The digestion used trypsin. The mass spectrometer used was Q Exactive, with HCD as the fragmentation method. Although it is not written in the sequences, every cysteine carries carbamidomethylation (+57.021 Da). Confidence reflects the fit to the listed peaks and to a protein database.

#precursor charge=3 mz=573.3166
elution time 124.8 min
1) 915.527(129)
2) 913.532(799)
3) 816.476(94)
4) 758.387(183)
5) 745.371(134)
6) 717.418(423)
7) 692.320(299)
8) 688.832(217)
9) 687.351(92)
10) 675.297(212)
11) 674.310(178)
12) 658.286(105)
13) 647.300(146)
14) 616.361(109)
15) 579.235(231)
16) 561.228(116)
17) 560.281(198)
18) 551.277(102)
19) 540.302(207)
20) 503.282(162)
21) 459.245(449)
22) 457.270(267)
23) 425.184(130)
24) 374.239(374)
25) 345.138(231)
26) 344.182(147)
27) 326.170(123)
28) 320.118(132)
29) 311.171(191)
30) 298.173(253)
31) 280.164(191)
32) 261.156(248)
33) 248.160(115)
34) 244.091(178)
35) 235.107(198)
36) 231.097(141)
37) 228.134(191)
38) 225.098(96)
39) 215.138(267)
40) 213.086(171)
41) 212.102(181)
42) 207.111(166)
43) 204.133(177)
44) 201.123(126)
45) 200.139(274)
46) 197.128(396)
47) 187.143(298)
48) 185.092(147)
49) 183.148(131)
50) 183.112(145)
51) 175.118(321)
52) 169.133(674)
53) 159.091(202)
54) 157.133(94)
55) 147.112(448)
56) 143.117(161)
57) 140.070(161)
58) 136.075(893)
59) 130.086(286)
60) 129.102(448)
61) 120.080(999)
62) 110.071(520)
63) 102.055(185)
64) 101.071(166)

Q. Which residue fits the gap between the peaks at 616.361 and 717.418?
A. For a gap of 101.057, the match is threonine (T), with residue mass 101.048.

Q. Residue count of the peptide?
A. It has 16 residues.

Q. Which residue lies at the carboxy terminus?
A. Residue: lysine (K).

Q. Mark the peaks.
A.
| m/z | ion |
|---|---|
| 147.112 | y(1) +K |
| 204.133 | y(2) +G |
| 261.156 | y(3) +G |
| 374.239 | y(4) +L |
| 503.282 | y(5) +E |
| 616.361 | y(6) +L |
| 717.418 | y(7) +T |
| 816.476 | y(8) +V |
| 913.532 | y(9) +P |
| 457.270 | y(9)^2+ |
| 235.107 | b(2) +YA |
| 579.235 | b(5) +TEN |
| 692.320 | b(6) +I |
| 129.102 | y(1)-H2O |
| 130.086 | y(1)-NH3 |
| 561.228 | b(5)-H2O |
| 674.310 | b(6)-H2O |
| 675.297 | b(6)-NH3 |
| 207.111 | a(2) |
| 228.134 | internal-LGG |
| 280.164 | internal-PVT-H2O |
| 298.173 | internal-PVT |
| 326.170 | internal-TLE-H2O |
| 344.182 | internal-TLE |
| 345.138 | internal-TEN |
| 540.302 | internal-PVTLE |
| 102.055 | E immonium |
| 136.075 | Y immonium |

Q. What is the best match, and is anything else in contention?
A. YATENIIPVTLELGGK
Match probability: 99%

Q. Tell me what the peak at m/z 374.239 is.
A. It is y(4) at m/z 374.239: the last 4 residues (LGGK), charge 1+.